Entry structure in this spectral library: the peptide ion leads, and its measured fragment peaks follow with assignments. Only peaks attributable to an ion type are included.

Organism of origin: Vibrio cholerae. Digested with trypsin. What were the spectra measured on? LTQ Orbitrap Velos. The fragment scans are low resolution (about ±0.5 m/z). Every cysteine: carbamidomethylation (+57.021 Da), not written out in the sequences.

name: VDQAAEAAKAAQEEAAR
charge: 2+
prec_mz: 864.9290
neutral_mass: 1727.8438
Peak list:
343.19 6 = b3
446.30 8 = y4
485.22 6 = b5
575.20 7 = y5
614.22 8 = b6
657.14 7 = a7
658.46 16 = y13^2
685.27 10 = b7
693.99 23 = y14^2
703.27 16 = y6
738.27 9 = b8-18
756.29 22 = b8
758.32 100 = y15^2
774.27 37 = y7
775.34 16 = y7 13C
815.68 15 = y16^2
845.34 83 = y8
846.35 42 = y8 13C
856.10 31 = parent-18^2
955.48 16 = b10
973.48 36 = y9
974.51 26 = y9 13C
1044.47 33 = y10
1045.47 22 = y10 13C
1115.59 28 = y11
1116.50 21 = y11 13C
1244.60 26 = y12
1245.57 23 = y12 13C
1315.62 9 = y13
1316.79 7 = y13 13C
1412.71 6 = b14
1413.88 6 = b14 13C
END
Conf.: confident